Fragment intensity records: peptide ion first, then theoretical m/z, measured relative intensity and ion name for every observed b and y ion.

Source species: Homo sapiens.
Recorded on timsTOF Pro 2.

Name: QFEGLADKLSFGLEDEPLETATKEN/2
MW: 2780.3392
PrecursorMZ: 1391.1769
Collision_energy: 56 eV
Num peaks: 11
575.282 51 b5+
663.331 98 y6+
761.346 71 b7+
905.457 10 y8+
1002.510 10 y9+
1002.525 66 b9+
1089.557 40 b10+
1246.580 91 y11+
1375.622 100 y12+
1535.774 45 b14+
1692.796 55 y15+

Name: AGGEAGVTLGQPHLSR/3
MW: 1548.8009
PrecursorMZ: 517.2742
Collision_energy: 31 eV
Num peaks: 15
262.151 38 y2+
305.177 96 y5++
315.130 47 b4+
375.235 50 y3+
454.259 64 y8++
504.783 79 y9++
512.294 58 y4+
542.257 100 b7+
554.317 61 y10++
582.828 57 y11++
609.347 7 y5+
794.427 36 y7+
907.511 25 y8+
1008.559 50 y9+
1164.648 72 y11+

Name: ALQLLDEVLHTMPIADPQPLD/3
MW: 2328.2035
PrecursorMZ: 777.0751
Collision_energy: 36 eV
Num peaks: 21
313.187 74 b3+
344.182 100 y3+
426.271 53 b4+
539.355 42 b5+
569.293 20 y5+
617.346 57 b11++
654.382 49 b6+
682.866 61 b12++
684.320 38 y6+
724.366 8 y13++
755.357 24 y7+
783.425 58 b7+
838.422 36 y15++
880.966 71 b16++
882.493 49 b8+
895.935 81 y16++
965.494 58 y9+
993.522 73 b18++
995.577 58 b9+
1364.724 24 b12+
1461.777 53 b13+

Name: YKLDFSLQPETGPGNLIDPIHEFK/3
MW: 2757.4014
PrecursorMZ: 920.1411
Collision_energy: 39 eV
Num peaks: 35
292.166 34 b2+
385.713 76 y6++
443.227 12 y7++
520.277 24 b4+
560.283 53 y4+
661.835 29 b11++
667.345 5 b5+
673.367 24 y5+
690.346 100 b12++
690.370 51 y12++
718.880 32 y13++
754.377 40 b6+
769.404 76 y14++
770.420 60 y6+
824.404 36 b15++
867.461 43 b7+
880.946 35 b16++
882.452 17 y16++
885.446 23 y7+
937.488 31 b17++
946.481 35 y17++
995.002 67 b18++
995.520 30 b8+
998.531 14 y8+
1003.023 48 y18++
1043.528 45 b19++
1111.615 19 y9+
1120.073 31 y20++
1168.600 51 b21++
1177.587 10 y21++
1233.121 20 b22++
1234.129 31 y22++
1322.663 24 b11+
1379.684 5 b12+
1436.753 42 y13+

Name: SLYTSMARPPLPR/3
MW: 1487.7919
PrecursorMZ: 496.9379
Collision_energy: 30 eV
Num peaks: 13
272.172 25 y2+
364.187 25 b3+
469.274 30 y8++
482.309 54 y4+
512.790 21 y9++
563.313 48 y10++
579.361 65 y5+
644.845 100 y11++
701.387 29 y12++
735.462 22 y6+
754.344 11 b7+
806.500 17 y7+
1024.572 17 y9+

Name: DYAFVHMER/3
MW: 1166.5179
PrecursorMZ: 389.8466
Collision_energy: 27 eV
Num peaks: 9
304.162 45 y2+
336.168 68 y5++
435.202 67 y3+
445.221 56 y7++
572.261 100 y4+
671.329 64 y5+
733.330 34 b6+
818.398 34 y6+
864.371 5 b7+

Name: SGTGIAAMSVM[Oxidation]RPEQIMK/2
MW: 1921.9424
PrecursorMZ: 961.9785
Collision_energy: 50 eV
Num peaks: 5
391.237 85 y3+
519.296 59 y4+
776.361 100 b9+
1234.628 73 y10+
1365.669 18 y11+

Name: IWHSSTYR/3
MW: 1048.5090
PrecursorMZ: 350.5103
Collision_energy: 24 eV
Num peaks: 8
338.182 39 y2+
375.680 50 y6++
437.230 32 b3+
439.230 29 y3+
468.720 100 y7++
526.262 70 y4+
613.294 50 y5+
750.353 38 y6+